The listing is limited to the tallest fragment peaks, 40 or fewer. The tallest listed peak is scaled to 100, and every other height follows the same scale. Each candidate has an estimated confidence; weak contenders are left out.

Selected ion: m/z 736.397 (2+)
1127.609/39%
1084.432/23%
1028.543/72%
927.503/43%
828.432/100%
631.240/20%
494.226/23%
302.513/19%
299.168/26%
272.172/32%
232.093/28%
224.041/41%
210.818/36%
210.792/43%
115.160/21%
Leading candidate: SGSIVTVGSNAAGVPR
How sure: fairly confident
PTMs: none | Explained intensity: 56% | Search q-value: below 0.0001 | From protein: 2,3-dihydro-2,3-dihydroxybenzoate dehydrogenase (dhbA, P39071) | Residues: 136-151 | Protein's organism: Bacillus subtilis | Observed mass: 1470.779 Da | Residues whose order the peaks leave open: S1-S3, G8-V14, P15-R16
Annotated peaks: y2 272.172; y9 828.432; y10 927.503; y11 1028.543; y12 1127.609; b3 232.093

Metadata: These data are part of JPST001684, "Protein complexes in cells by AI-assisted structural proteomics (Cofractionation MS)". organism=Bacillus subtilis subsp. subtilis str. 168. Protease for the digest: trypsin. Spectrometer: Q Exactive.